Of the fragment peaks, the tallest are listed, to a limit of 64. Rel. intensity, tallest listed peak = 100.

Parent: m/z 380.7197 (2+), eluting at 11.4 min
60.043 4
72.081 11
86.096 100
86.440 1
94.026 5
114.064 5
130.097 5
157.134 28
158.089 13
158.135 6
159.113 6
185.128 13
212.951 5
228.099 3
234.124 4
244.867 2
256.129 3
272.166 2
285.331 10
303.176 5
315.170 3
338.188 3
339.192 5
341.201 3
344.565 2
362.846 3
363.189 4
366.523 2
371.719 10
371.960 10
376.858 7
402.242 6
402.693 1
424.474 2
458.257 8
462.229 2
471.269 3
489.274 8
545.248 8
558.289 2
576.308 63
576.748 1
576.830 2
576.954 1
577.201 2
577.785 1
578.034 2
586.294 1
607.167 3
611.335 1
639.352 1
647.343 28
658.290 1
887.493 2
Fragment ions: y3 +GAR at 303.176 | y4 +V at 402.242 | y5 +S at 489.274 | y6 +S at 576.308 | y7 +A at 647.343 | b2 +IA at 185.128 | b5 +SSV at 458.257 | y1-NH3 at 158.089 | y5-H2O at 471.269 | y6-H2O at 558.289 | y7-H2O 2+ at 315.170 | a2 at 157.134 | imm S at 60.043 | imm V at 72.081 | imm L/I at 86.096 | a2 M+1 at 158.135
Best candidate: IASSVGAR, probability 99%
Mods: none
Theoretical neutral mass: 759.4239 Da
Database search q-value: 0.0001
Protein match: Large ribosomal subunit protein eL32 (rpl32, I3R7P2)

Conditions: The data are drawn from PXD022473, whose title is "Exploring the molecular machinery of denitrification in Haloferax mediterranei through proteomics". The biological source of the sample is Haloferax mediterranei ATCC 33500. Experimental condition: strain: R-4 (ATCC 33500); material: membrane fraction (detergent micelles); genotype: wild type; treatment: anaerobic with 50 mM nitrate (denitrifying); time: 6 days anaerobic incubation; medium: 20% salt water with 0.5% yeast extract; extract: Triton X-100 solubilised membrane proteins; method: reversed-phase peptide LC, positive ESI QTOF, Auto MS/MS. Cleaved with trypsin. MS/MS fragmentation: CID.